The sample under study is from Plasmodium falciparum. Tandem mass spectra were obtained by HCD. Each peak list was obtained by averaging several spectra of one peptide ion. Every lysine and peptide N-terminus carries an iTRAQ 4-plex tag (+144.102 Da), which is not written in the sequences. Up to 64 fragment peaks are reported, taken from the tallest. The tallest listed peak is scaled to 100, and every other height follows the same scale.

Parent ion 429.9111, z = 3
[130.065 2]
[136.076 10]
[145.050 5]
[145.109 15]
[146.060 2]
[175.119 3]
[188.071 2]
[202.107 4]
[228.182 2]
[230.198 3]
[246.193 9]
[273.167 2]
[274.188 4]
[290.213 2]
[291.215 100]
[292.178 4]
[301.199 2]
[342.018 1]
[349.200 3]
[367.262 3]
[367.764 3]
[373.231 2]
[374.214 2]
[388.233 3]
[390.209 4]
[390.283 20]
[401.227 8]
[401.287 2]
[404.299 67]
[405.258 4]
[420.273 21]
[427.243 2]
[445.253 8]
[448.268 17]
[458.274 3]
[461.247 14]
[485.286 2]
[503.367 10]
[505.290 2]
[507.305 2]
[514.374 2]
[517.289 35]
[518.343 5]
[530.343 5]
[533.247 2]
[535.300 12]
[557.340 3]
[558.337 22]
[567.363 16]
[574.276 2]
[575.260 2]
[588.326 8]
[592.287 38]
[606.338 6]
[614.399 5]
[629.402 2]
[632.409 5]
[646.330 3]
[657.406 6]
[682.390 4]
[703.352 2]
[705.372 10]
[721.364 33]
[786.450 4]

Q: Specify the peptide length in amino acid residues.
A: It has 9 residues.

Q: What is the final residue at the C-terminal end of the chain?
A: Lysine, i.e. K.

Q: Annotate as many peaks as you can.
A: 136.076 imm Y, 145.109 cleaved tag, 274.188 y1-NH3, 291.215 y1, 292.178 b1, 349.200 b2, 404.299 y2, 420.273 a3, 448.268 b3, 507.305 a4, 517.289 b4-H2O, 535.300 b4, 567.363 y3, 588.326 b5-H2O, 606.338 b5, 682.390 y4, 703.352 b6-H2O, 721.364 b6

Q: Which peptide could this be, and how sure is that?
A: FGVSADYLK (confident, 99%)

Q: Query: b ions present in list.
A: b1, b2, b3, b4, b5 and b6.